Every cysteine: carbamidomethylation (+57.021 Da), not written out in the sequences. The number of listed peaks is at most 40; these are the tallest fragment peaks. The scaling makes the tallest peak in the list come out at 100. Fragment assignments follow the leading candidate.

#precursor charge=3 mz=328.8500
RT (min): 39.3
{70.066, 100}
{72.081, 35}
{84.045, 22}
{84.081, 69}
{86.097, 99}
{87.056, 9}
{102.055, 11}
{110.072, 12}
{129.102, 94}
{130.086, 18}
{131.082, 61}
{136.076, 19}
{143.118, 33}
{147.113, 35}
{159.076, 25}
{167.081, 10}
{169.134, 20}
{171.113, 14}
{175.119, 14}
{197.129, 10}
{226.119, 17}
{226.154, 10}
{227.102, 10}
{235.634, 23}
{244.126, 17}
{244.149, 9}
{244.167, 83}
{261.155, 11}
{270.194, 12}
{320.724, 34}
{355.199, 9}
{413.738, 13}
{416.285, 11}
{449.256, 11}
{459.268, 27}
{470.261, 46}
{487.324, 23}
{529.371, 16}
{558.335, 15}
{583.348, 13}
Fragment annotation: 147.11 is y1, 244.17 is y2, 470.26 is y4, 235.63 is y4++, 583.35 is y5, 413.74 is y7++, 449.26 is y8++, 159.08 is b2, 129.10 is y1-H2O, 130.09 is y1-NH3, 226.15 is y2-H2O, 355.20 is y3-H2O, 131.08 is a2, 227.10 is internal-PE, 70.07 is imm P, 84.05 is imm E-H2O, 84.08 is imm K-NH3, 86.10 is imm L/I, 102.06 is imm E
Proposed peptides:
  SADKIPEPK	secure, 99%
Mods: none
Elemental formula: C43H73N11O15
Theoretical neutral mass: 983.5288 Da
From protein: Protein PRRC2C (PRRC2C, Q9Y520)
Protein positions: 2076-2084
Protein's organism: Homo sapiens

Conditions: Origin (species): Homo sapiens. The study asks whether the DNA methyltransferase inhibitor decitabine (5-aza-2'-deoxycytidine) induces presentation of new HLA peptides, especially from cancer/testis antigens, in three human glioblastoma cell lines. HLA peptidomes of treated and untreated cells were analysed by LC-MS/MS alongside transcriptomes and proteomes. Recorded for this sample: material: glioblastoma cell line cells. The fragmentation method was HCD.